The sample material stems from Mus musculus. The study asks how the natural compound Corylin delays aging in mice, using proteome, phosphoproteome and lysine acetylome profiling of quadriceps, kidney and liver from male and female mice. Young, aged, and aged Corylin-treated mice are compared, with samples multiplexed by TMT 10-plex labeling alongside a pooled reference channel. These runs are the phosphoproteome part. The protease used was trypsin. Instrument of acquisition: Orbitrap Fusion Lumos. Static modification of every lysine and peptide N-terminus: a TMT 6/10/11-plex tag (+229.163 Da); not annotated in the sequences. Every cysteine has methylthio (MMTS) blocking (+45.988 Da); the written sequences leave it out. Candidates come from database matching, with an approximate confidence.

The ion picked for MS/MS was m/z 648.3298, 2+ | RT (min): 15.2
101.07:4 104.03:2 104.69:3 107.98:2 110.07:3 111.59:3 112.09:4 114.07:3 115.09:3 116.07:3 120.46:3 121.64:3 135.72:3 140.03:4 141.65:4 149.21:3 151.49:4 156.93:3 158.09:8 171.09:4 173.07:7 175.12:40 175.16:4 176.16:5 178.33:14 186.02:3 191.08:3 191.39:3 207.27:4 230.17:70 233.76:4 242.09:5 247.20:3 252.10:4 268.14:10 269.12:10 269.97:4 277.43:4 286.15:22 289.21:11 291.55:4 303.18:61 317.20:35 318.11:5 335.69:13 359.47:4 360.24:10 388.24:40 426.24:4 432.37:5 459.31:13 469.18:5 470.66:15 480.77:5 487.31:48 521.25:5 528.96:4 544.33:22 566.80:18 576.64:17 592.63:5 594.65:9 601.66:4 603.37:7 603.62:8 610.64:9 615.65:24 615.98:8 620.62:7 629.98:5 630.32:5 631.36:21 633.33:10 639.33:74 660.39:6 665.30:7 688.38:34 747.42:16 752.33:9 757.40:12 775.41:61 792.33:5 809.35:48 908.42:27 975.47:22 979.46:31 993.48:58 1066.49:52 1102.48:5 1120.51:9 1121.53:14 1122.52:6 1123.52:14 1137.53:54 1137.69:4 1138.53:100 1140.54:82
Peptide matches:
1. SAVGSGSW[+31.9898]QR - 0.90
Monoisotopic mass: 1294.6469 Da; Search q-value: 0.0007; From protein: Myomesin 2 (Myom2, Q14BI5); Residues: 549-558; Protein's organism: Mus musculus; Observed mass: 1294.645 Da; Residues the ladder does not order: none
Fragment ions: immonium Q = 101.07, immonium R-NH3 = 112.09, y1-NH3 = 158.09, y1 = 175.12, cleaved tag = 230.17, y2-NH3 = 286.15, a1 = 289.21, y2 = 303.18, b1 = 317.20, a2 = 360.24, b2 = 388.24, a3 = 459.31, b3 = 487.31, y3 = 521.25, b4 = 544.33, a5 = 603.37, b5 = 631.36, p-H2O^2+ = 639.33, a6 = 660.39, y5 = 665.30, b6 = 688.38, a7 = 747.42, y6 = 752.33, b7-H2O = 757.40, b7 = 775.41, y7-NH3 = 792.33, y7 = 809.35, y8 = 908.42, b8-H2O = 975.47, y9 = 979.46, b8 = 993.48